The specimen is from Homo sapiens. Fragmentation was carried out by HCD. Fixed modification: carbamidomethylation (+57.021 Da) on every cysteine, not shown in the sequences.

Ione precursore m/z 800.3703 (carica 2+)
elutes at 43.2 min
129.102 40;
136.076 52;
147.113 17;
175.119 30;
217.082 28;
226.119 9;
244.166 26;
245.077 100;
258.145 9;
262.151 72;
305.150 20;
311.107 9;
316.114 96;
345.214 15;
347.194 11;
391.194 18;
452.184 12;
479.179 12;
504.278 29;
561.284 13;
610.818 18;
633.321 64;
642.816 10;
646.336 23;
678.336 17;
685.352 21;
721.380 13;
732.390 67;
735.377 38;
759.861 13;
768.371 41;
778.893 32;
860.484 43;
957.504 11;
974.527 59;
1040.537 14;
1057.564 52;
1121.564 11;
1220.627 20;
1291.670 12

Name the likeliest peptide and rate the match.
DEAYM[+15.9949]NKVELESR - secure

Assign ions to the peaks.
175.119 → y1
262.151 → y2
391.194 → y3
504.278 → y4
633.321 → y5
732.390 → y6
860.484 → y7
974.527 → y8
1121.564 → y9
561.284 → y9++
642.816 → y10++
678.336 → y11++
245.077 → b2
316.114 → b3
479.179 → b4
957.504 → y8-NH3
1057.564 → y9-CH4SO
1220.627 → y10-CH4SO
610.818 → y10-CH4SO++
1291.670 → y11-CH4SO
646.336 → y11-CH4SO++
217.082 → a2
768.371 → precursor-CH4SO++
311.107 → internal YM[+15.9949]
136.076 → imm Y